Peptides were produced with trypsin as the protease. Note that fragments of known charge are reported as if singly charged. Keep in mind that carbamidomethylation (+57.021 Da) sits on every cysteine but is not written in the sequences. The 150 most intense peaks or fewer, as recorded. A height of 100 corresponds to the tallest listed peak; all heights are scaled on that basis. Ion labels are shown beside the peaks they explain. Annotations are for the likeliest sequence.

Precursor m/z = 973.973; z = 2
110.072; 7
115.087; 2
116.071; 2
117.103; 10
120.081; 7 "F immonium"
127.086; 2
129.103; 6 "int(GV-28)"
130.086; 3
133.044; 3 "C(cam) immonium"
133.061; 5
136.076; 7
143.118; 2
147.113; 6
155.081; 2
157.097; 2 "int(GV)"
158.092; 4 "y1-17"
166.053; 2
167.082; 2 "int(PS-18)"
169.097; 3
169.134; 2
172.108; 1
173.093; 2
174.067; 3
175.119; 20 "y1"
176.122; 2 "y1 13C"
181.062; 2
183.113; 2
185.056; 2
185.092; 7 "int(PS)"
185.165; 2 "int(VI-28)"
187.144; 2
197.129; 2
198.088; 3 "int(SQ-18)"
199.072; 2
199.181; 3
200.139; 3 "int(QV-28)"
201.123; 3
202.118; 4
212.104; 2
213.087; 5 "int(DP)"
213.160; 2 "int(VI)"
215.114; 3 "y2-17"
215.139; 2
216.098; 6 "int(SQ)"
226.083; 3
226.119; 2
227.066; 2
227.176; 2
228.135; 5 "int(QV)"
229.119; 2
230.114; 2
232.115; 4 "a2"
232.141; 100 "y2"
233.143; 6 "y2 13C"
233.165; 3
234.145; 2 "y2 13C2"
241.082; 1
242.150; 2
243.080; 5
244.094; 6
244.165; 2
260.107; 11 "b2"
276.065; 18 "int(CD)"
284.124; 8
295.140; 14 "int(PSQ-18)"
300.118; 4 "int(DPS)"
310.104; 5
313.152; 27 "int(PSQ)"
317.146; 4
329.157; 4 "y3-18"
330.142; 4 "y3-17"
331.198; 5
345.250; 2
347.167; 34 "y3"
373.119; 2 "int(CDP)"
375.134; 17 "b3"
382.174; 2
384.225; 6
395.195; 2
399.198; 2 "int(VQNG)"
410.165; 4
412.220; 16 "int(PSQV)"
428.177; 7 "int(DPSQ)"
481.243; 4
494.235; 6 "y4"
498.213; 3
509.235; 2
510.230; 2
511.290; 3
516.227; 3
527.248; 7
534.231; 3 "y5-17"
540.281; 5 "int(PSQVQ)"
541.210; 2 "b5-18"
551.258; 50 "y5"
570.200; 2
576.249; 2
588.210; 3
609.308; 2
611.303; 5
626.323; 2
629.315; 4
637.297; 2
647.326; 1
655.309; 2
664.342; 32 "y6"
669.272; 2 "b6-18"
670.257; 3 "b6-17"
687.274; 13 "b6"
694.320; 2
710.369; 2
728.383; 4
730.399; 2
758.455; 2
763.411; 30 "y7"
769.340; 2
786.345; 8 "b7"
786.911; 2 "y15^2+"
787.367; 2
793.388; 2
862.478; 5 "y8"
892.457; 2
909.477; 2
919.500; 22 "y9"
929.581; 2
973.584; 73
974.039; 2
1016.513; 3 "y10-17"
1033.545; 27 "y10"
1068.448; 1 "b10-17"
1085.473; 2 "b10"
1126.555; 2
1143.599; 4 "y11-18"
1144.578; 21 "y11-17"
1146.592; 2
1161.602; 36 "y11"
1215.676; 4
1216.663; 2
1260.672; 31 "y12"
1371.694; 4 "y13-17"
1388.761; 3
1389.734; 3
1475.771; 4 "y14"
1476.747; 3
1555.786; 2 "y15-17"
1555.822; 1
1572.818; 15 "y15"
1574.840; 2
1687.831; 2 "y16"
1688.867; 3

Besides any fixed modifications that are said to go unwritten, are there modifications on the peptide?
No, none to report.

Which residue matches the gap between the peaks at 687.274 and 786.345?
Gap of 99.071 observed, consistent with residue mass 99.068 for valine (V).

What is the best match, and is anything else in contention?
VCDPSQVQNGVVIGFDGR
Estimated confidence: 0.99

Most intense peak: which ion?
Peak at m/z 232.141, assigned y2: the last 2 residues (GR), charge 1+.

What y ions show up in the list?
y1, y2, y3, y4, y5, y6, y7, y8, y9, y10, y11, y12, y14, y15 and y16.

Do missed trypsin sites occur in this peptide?
Missed sites: 0.